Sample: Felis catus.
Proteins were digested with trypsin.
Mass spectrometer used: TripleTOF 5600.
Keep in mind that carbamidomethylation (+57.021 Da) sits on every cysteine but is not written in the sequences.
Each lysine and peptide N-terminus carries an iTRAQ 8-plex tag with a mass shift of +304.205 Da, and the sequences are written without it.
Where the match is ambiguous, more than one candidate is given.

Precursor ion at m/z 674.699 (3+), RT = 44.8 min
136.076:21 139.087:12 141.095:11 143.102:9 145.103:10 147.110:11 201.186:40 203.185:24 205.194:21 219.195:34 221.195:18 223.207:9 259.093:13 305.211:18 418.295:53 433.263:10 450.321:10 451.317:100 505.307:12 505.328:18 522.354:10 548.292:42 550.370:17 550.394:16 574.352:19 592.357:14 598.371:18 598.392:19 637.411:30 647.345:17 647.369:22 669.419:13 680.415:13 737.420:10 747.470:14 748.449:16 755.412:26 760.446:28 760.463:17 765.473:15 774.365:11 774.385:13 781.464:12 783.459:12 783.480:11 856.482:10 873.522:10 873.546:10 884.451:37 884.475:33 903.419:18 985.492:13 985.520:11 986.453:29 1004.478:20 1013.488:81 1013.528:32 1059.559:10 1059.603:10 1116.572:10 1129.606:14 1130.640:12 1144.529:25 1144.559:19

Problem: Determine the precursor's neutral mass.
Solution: The expression (m/z − 1.00728) × 3 evaluates to 2021.075 Da.

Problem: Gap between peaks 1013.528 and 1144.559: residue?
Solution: It works out to 131.031, which fits methionine (M) (residue mass 131.040).

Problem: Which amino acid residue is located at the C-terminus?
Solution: K, lysine.

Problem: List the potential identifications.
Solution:
1) LSSYEEMLQSVK (prob. 0.99)

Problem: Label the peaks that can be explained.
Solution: 136.076 (immonium Y), 305.211 (intact tag), 418.295 (b1), 451.317 (y1), 505.307 (y6(2+)), 505.328 (b2), 550.394 (y2), 574.352 (b3-18), 592.357 (b3), 637.411 (y3), 737.420 (b4-18), 747.470 (y4-18), 748.449 (y4-17), 755.412 (b4), 765.473 (y4), 884.475 (b5), 1013.528 (b6), 1144.559 (b7)
Apparently also in the isolation window: NLDLLEGAITSAAK/3 at m/z 675.39, with 522.354 (y2), 647.369 (b3), 760.446 (b4), 1059.603 (b7), 1130.640 (b8)